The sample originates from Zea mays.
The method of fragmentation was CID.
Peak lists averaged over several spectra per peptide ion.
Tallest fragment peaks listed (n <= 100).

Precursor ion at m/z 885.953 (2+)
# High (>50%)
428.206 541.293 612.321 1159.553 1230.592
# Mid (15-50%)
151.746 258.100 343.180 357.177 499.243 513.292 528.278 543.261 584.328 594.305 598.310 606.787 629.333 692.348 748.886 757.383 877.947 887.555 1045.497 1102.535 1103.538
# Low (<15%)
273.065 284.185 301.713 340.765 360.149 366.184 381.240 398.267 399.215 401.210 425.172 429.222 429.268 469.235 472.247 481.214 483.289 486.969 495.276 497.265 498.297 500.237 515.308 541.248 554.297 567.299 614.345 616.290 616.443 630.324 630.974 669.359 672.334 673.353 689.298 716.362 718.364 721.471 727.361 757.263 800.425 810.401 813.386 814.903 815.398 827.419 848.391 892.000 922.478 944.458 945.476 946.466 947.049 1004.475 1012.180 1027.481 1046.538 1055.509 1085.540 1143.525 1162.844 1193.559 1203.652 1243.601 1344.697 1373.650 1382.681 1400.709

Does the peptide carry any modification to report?
Negative.

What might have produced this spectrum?
  AADLGLAGGTLDSTGAQPR | 99%

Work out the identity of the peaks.
m/z 258.100: b3
m/z 357.177: internal ADLG
m/z 399.215: internal DLGL
m/z 428.206: b5
m/z 513.292: a6
m/z 528.278: y5
m/z 541.293: b6
m/z 543.261: y11-NH3²⁺
m/z 584.328: a7
m/z 594.305: b7-H2O
m/z 606.787: y13-H2O²⁺
m/z 612.321: b7
m/z 629.333: y6
m/z 669.359: b8
m/z 672.334: y14²⁺
m/z 692.348: y15-NH3²⁺
m/z 716.362: y7
m/z 748.886: y16-NH3²⁺
m/z 757.383: y16²⁺
m/z 813.386: y8-H2O
m/z 814.903: y17²⁺
m/z 815.398: y17²⁺ iso1
m/z 827.419: b10
m/z 922.478: b11-H2O
m/z 944.458: y9
m/z 945.476: y9 iso1
m/z 946.466: y9 iso2
m/z 1027.481: y10-H2O
m/z 1045.497: y10
m/z 1055.509: b12
m/z 1085.540: y11-NH3
m/z 1102.535: y11
m/z 1103.538: y11 iso1
m/z 1159.553: y12
m/z 1230.592: y13
m/z 1243.601: b14
m/z 1382.681: y15-H2O
m/z 1400.709: y15